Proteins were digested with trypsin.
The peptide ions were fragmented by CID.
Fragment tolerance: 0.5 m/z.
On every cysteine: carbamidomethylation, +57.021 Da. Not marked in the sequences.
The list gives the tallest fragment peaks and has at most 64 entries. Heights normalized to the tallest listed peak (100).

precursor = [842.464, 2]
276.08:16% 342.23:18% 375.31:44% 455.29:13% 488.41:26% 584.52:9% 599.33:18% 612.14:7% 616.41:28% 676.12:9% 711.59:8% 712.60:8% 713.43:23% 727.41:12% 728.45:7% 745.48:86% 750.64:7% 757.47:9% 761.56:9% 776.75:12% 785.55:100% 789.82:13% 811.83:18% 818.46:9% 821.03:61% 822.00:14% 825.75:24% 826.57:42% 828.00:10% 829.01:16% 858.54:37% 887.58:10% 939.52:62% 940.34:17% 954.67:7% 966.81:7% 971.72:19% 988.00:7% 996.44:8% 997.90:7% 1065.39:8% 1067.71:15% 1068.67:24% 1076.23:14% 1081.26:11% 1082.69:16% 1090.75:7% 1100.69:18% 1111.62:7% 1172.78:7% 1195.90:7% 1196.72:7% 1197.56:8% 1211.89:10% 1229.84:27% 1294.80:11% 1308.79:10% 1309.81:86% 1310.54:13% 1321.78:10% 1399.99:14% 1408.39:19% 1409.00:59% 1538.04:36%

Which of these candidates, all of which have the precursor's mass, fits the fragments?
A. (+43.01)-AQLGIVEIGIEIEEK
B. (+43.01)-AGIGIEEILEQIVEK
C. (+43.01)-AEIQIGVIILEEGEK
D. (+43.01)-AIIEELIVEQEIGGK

The peptide is (+43.01)-AGIGIEEILEQIVEK (B). How many b and y ions does each candidate match? 4 for A, 22 for B, 4 for C and 7 for D.

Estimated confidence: 90%
Peak annotations: 342.23 b_4 | 375.31 y_3 | 455.29 b_5 | 488.41 y_4 | 584.52 b_6 | 599.33 y_5-17 | 616.41 y_5 | 713.43 b_7 | 727.41 y_6-18 | 745.48 y_6 | 785.55 y_14^2+ | 826.57 b_8 | 858.54 y_7 | 939.52 b_9 | 940.34 b_9 isotope | 954.67 y_8-17 | 971.72 y_8 | 1068.67 b_10 | 1082.69 y_9-18 | 1100.69 y_9 | 1196.72 b_11 | 1229.84 y_10 | 1309.81 b_12 | 1399.99 y_12 | 1409.00 b_13 | 1538.04 b_14